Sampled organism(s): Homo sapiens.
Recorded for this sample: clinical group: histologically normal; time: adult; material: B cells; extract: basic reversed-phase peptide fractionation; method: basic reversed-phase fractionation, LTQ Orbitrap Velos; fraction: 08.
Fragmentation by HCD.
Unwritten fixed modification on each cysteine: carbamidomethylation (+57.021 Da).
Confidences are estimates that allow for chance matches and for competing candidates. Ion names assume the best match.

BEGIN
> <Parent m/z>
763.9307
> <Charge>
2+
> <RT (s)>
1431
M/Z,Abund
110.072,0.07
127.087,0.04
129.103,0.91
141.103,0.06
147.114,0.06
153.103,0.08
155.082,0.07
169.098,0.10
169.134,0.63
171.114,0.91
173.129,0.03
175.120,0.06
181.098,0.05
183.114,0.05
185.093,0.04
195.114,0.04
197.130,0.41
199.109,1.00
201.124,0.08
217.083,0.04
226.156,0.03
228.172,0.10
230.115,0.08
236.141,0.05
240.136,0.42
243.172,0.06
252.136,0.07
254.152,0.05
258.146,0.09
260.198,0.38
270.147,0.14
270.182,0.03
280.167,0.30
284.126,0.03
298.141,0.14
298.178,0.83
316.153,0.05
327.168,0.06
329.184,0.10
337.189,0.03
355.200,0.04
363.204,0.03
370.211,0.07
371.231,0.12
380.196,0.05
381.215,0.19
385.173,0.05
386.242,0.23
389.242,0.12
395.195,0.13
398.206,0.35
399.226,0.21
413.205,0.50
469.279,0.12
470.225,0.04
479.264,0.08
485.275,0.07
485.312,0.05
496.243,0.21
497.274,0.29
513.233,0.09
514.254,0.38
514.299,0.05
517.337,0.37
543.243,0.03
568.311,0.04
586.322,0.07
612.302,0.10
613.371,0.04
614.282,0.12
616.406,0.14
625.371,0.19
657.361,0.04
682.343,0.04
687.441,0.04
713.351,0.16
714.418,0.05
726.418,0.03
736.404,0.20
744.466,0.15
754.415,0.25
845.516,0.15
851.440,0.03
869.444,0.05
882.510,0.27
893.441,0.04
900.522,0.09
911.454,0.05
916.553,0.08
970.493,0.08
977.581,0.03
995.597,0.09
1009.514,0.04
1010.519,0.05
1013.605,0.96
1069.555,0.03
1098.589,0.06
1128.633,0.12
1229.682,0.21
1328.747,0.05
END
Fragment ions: y2 at 260.20, y3 at 389.24, y4 at 517.34, y5 at 616.41, y6 at 687.44, y7 at 744.47, y8 at 845.52, y9 at 916.55, y10 at 1013.61, y11 at 1128.63, y12 at 1229.68, y13 at 1328.75, b2 at 199.11, b3 at 298.18, b4 at 399.23, b5 at 514.25, b7 at 682.34, b10 at 911.45, b11 at 1010.52, y2-NH3 at 243.17, y3-H2O at 371.23, y10-H2O at 995.60, b2-H2O at 181.10, b3-H2O at 280.17, b4-H2O at 381.22, b5-H2O at 496.24, b10-H2O at 893.44, a2 at 171.11, a3 at 270.18, internal-PA-CO at 141.10, internal-PA at 169.10, internal-PV-CO at 169.13, internal-VT-CO at 173.13, internal-VT-H2O at 183.11, internal-PV at 197.13, internal-VT at 201.12, internal-TD at 217.08, internal-VK at 228.17, internal-ATG at 230.12, internal-KE-H2O at 240.14, internal-PAT-H2O at 252.14, internal-KE at 258.15, internal-PAT at 270.15, internal-DPA at 284.13, internal-VTD-H2O at 298.14, internal-VTD at 316.15, internal-PATG at 327.17, internal-TGAV at 329.18, internal-TDPA at 385.17, internal-KEK at 386.24, internal-PATGA at 398.21, internal-PVTD at 413.21, internal-VKEK at 485.31, internal-PATGAV at 497.27
Peptide matches:
1. TPVTDPATGAVKEKI | 99%
Elemental formula: C67H115N17O23
Error: +7.6 ppm
Explained intensity: 73%
Cleavages seen: 12 of 14
Source protein: Very long-chain specific acyl-CoA dehydrogenase, mitochondrial (ACADVL, P49748)
Species: Homo sapiens
Order not fixed by the main ion series: T1-P2, K14-I15